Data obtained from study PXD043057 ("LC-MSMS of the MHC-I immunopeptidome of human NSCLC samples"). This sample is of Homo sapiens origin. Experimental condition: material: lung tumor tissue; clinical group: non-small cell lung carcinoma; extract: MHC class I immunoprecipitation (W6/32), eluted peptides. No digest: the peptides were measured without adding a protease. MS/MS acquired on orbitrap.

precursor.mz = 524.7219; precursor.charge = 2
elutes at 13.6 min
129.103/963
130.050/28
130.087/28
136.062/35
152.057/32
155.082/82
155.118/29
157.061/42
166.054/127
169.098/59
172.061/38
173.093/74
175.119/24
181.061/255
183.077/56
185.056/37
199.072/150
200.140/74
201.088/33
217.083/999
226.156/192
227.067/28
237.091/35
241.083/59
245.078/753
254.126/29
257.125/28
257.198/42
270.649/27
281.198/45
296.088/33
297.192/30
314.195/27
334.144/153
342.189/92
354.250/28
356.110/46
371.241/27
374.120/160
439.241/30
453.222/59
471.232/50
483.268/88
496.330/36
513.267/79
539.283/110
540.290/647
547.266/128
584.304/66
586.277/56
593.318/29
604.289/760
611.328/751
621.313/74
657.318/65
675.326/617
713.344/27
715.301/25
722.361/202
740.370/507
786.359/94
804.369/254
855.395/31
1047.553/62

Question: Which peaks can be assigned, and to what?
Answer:
m/z 166.054: y1
m/z 169.098: int(PA)
m/z 173.093: y2-64
m/z 183.077: int(EA-18)
m/z 201.088: int(EA)
m/z 217.083: a2
m/z 227.067: b2-18
m/z 237.091: y2
m/z 245.078: b2
m/z 334.144: y3
m/z 342.189: int(AGGR)
m/z 356.110: b3-18
m/z 374.120: b3
m/z 483.268: y5-64
m/z 540.290: y6-64
m/z 547.266: y5
m/z 604.289: y6
m/z 611.328: y7-64
m/z 675.326: y7
m/z 715.301: b7
m/z 740.370: y8-64
m/z 786.359: y8-18
m/z 804.369: y8

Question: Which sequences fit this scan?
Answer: DEEAGGRPAM(ox) (confidence 99%)

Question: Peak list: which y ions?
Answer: y1, y2, y3, y5, y6, y7 and y8.

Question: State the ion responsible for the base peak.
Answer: The ion at m/z 217.083 is a2, corresponding to the first 2 residues (DE), charge 1+, minus CO.

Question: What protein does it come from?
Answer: Heterogeneous nuclear ribonucleoprotein U (HNRNPU, Q00839), residues 44 to 53.